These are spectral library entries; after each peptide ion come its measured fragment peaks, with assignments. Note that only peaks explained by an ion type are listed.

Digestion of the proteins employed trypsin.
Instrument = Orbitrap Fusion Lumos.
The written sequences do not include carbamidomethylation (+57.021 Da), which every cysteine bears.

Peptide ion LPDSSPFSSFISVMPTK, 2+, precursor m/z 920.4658
mass: 147.112 h: 194 ion: y1
mass: 183.149 h: 302 ion: a2
mass: 185.092 h: 136 ion: int(SP)
mass: 199.108 h: 120 ion: int(PT)
mass: 211.144 h: 94 ion: b2
mass: 213.087 h: 379 ion: int(PD)
mass: 248.160 h: 214 ion: y2
mass: 282.109 h: 129 ion: int(PDS-H2O)
mass: 300.119 h: 247 ion: int(PDS)
mass: 326.173 h: 166 ion: b3
mass: 332.160 h: 136 ion: int(SPF)
mass: 345.212 h: 999 ion: y3
mass: 387.150 h: 184 ion: int(PDSS)
mass: 395.193 h: 87 ion: b4-H2O
mass: 413.205 h: 90 ion: b4
mass: 476.253 h: 342 ion: y4
mass: 482.224 h: 133 ion: b5-H2O
mass: 500.239 h: 110 ion: b5
mass: 662.351 h: 265 ion: y6
mass: 679.345 h: 137 ion: int(PFSSFI)
mass: 775.438 h: 91 ion: y7
mass: 863.928 h: 84 ion: y16++
mass: 1009.539 h: 118 ion: y9
mass: 1065.493 h: 87 ion: b10
mass: 1096.567 h: 183 ion: y10
mass: 1243.630 h: 91 ion: y11
mass: 1340.687 h: 579 ion: y12
mass: 1514.746 h: 84 ion: y14
mass: 1839.916 h: 340 ion: precursor
How sure: 0.99

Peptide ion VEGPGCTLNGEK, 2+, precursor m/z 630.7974
mass: 127.087 h: 166 ion: int(GP-CO)
mass: 129.102 h: 297 ion: y1-H2O
mass: 130.086 h: 74 ion: y1-NH3
mass: 147.112 h: 280 ion: y1
mass: 155.081 h: 211 ion: int(GP)
mass: 201.123 h: 445 ion: a2
mass: 212.102 h: 123 ion: int(GPG)
mass: 229.117 h: 269 ion: b2
mass: 286.139 h: 60 ion: b3
mass: 333.175 h: 83 ion: y3
mass: 372.134 h: 59 ion: int(GPGC)
mass: 447.220 h: 203 ion: y4
mass: 516.742 h: 268 ion: y10++
mass: 560.302 h: 99 ion: y5
mass: 661.350 h: 342 ion: y6
mass: 821.376 h: 161 ion: y7
mass: 878.400 h: 509 ion: y8
mass: 975.452 h: 999 ion: y9
mass: 1032.470 h: 721 ion: y10
mass: 1143.501 h: 71 ion: y11-H2O
How sure: 0.99

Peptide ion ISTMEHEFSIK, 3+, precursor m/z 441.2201
mass: 104.053 h: 852 ion: imm M
mass: 110.071 h: 381 ion: imm H
mass: 129.102 h: 732 ion: y1-H2O
mass: 130.086 h: 636 ion: y1-NH3
mass: 147.113 h: 999 ion: y1
mass: 173.129 h: 332 ion: a2
mass: 260.197 h: 266 ion: y2
mass: 494.296 h: 358 ion: y4
mass: 623.340 h: 359 ion: y5
mass: 760.401 h: 630 ion: y6
mass: 871.427 h: 328 ion: y7-H2O
mass: 889.438 h: 702 ion: y7
mass: 1020.484 h: 756 ion: y8
mass: 1121.534 h: 321 ion: y9
mass: 1208.555 h: 461 ion: y10
How sure: 0.99

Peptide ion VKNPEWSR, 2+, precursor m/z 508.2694
mass: 112.088 h: 56 ion: imm R-NH3
mass: 175.119 h: 114 ion: y1
mass: 228.171 h: 238 ion: b2
mass: 342.214 h: 179 ion: b3
mass: 448.234 h: 94 ion: y3
mass: 458.732 h: 150 ion: y7++
mass: 499.762 h: 116 ion: precursor-NH3++
mass: 674.324 h: 933 ion: y5
mass: 771.342 h: 121 ion: y6-NH3
mass: 788.366 h: 999 ion: y6
mass: 1015.527 h: 535 ion: precursor
How sure: 0.98

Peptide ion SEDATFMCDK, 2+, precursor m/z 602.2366
mass: 129.102 h: 963 ion: y1-H2O
mass: 130.086 h: 134 ion: y1-NH3
mass: 133.043 h: 138 ion: imm C(cam)
mass: 147.113 h: 195 ion: y1
mass: 189.087 h: 999 ion: a2
mass: 217.081 h: 646 ion: b2
mass: 262.139 h: 127 ion: y2
mass: 270.108 h: 119 ion: int(DAT-H2O)
mass: 288.119 h: 100 ion: int(DAT)
mass: 332.108 h: 633 ion: b3
mass: 422.168 h: 488 ion: y3
mass: 553.207 h: 562 ion: y4
mass: 700.274 h: 548 ion: y5
mass: 801.325 h: 547 ion: y6
mass: 872.362 h: 383 ion: y7
mass: 987.389 h: 959 ion: y8
How sure: 0.99